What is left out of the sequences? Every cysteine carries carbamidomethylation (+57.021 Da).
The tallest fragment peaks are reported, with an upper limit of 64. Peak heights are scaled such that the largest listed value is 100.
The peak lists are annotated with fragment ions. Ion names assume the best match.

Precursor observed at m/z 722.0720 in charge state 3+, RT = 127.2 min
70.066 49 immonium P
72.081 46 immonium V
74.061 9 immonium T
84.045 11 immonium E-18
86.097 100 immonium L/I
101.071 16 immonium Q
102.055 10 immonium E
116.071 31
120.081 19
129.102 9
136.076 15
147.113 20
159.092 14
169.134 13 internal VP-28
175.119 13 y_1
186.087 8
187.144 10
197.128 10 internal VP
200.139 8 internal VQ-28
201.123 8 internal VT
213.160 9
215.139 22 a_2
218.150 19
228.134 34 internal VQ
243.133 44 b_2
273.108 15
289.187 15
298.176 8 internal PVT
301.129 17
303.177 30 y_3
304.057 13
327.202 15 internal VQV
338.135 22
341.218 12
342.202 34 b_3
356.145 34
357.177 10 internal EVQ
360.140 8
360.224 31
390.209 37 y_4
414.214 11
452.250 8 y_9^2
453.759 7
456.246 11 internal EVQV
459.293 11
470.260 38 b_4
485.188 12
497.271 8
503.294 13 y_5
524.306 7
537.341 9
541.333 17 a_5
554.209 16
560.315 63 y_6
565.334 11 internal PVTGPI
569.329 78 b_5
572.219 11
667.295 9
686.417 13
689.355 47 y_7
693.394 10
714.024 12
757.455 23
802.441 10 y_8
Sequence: LEVQVPVTGPIQTLEGLSGAR
Posterior probability: 99%
PTMs: none
Chemical formula: C95H162N26O31
Calculated monoisotopic mass: 2163.1899 Da
Mass error: +2.0 ppm
Bond coverage: 12 of 20
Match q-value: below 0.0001
Measured neutral mass: 2163.194 Da
Order taken from the database: L1-E2, P6-Q12, G19-A20

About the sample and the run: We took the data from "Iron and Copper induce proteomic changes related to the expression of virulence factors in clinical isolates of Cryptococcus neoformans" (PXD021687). The sample under study is from Cryptococcus neoformans VNI. The sample: strain: clinical isolate 2807 (VNI); material: cytoplasmic protein extract of yeast cells; medium: minimal medium. The protease here was trypsin. For these measurements the instrument was Q Exactive HF.